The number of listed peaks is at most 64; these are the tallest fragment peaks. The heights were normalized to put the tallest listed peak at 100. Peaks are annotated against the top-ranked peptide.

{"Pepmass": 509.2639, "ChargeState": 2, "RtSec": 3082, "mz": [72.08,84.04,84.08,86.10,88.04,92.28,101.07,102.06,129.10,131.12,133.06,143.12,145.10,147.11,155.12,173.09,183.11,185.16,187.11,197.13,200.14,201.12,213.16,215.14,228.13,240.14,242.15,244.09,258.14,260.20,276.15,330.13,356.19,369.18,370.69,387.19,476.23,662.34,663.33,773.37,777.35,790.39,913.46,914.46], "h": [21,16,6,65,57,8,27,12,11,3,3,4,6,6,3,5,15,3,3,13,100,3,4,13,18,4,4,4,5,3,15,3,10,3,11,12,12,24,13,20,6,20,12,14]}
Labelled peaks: 147.11 (y1), 276.15 (y2), 476.23 (y4), 662.34 (y6), 790.39 (y7), 228.13 (b2), 356.19 (b3), 129.10 (y1-18), 258.14 (y2-18), 387.19 (y3-18), 773.37 (y7-17), 200.14 (a2), 187.11 (internal SV), 242.15 (internal LQ), 330.13 (internal AEE), 72.08 (immonium V), 84.04 (immonium E-18), 84.08 (immonium K-17), 86.10 (immonium L/I), 101.07 (immonium Q), 102.06 (immonium E)
Suggested sequence: NLQSVAEEK
Reliability: very strong
Calculated monoisotopic mass: 1016.5138 Da; Precursor error: -0.6 ppm; Explained intensity: 66%; Backbone bonds with an ion: 5 of 8; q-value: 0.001; Measured neutral mass: 1016.513 Da

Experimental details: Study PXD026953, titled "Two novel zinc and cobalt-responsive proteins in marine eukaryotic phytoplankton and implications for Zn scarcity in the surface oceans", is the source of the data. The sample: organism: Thalassiosira pseudonana; strain: CCMP1335; material: whole cells; treatment: zinc added (no cobalt); time: log phase; medium: EDTA-buffered trace metal seawater medium. Proteolysis: trypsin. The instrument used was Q Exactive.